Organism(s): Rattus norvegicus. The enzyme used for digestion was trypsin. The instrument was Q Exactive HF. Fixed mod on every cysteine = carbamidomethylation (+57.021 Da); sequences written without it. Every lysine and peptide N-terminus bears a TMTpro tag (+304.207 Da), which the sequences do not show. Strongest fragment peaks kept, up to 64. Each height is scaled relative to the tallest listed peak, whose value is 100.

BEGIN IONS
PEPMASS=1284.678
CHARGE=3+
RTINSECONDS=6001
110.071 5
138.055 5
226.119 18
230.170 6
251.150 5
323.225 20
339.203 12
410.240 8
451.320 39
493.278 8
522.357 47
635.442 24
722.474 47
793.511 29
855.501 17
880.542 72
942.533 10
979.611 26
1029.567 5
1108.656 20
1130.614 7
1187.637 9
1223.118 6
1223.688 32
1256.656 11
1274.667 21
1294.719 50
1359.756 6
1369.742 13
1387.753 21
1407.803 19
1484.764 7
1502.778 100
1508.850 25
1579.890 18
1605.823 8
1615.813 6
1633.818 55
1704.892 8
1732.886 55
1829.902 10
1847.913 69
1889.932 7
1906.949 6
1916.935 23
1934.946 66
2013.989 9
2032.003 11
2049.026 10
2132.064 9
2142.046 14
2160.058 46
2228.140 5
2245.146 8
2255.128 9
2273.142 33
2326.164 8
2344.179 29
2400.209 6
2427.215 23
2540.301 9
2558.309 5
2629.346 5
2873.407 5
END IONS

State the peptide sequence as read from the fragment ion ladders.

The neutral mass of the precursor (m/z 1284.678, 3+) is 3851.012 Da.

The y-ion series, read from the C-terminus, with a start of 19.018 (water plus a proton):
y1 451.320: +432.302 = K(+304.21)
y2 522.357: +71.037 = A
y3 635.442: +113.085 = L/I
y4 722.474: +87.032 = S
y5 793.511: +71.037 = A
y6 880.542: +87.031 = S
y7 979.611: +99.069 = V
y8 1108.656: +129.045 = E
y9 1223.688: +115.032 = D
y10 1294.719: +71.031 = A
y11 1407.803: +113.084 = L/I
y12 1508.850: +101.047 = T
y13 1579.890: +71.040 = A
The last y ion falls 2272.13 short of MH+, which corresponds to a stretch that the mass alone does not identify

b series (read from the N-terminus; start 1.007, a proton):
b? 855.501: +854.494 = a stretch that the mass alone does not identify
b? 942.533: +87.032 = S
b? 1029.567: +87.034 = S
b? 1130.614: +101.047 = T
b? 1187.637: +57.023 = G
b? 1274.667: +87.030 = S
b? 1387.753: +113.086 = L/I
b? 1502.778: +115.025 = D
b? 1633.818: +131.040 = M
b? 1732.886: +99.068 = V
b? 1847.913: +115.027 = D
b? 1934.946: +87.033 = S
b? 2032.003: +97.057 = P
b? 2160.058: +128.055 = Q
b? 2273.142: +113.084 = L/I
b? 2344.179: +71.037 = A
b? 2558.309: +214.130 = a gap that could be L/I + T
b? 2629.346: +71.037 = A
b? 2873.407: +244.061 = a gap that could be D + E

These steps get as far as (854.494 Da)SSTGSLDMVDSPQLATLADEVSASLAK, leaving the gaps open. I and L are not distinguished.

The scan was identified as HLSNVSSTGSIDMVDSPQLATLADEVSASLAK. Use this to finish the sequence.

Gap 854.494 -> [+304.2071]-HLSNV (854.493)
Calculated mass 3851.012 Da; observed 3851.012 Da.

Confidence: 0.99
Interpreted peaks: immonium H at 110.071, int PQ at 226.119, int PQL at 339.203, int PQLA at 410.240, y1 at 451.320, y2 at 522.357, y3 at 635.442, y4 at 722.474, y5 at 793.511, b5 at 855.501, y6 at 880.542, b6 at 942.533, y7 at 979.611, b7 at 1029.567, y8 at 1108.656, b8 at 1130.614, b9 at 1187.637, b21^2 at 1223.118, y9 at 1223.688, b10-H2O at 1256.656, b10 at 1274.667, y10 at 1294.719, a11 at 1359.756, b11-H2O at 1369.742, b11 at 1387.753, y11 at 1407.803, b12-H2O at 1484.764, b12 at 1502.778, y12 at 1508.850, y13 at 1579.890, y29^2 at 1605.823, b13-H2O at 1615.813, b13 at 1633.818, a14 at 1704.892, b14 at 1732.886, b15-H2O at 1829.902, b15 at 1847.913, a16 at 1906.949, b16-H2O at 1916.935, b16 at 1934.946, b17-H2O at 2013.989, b17 at 2032.003, a18 at 2132.064, b18-H2O at 2142.046, b18 at 2160.058, a19 at 2245.146, b19-H2O at 2255.128, b19 at 2273.142, b20-H2O at 2326.164, b20 at 2344.179, b21-H2O at 2427.215, b22-H2O at 2540.301, b22 at 2558.309, b23 at 2629.346, b25 at 2873.407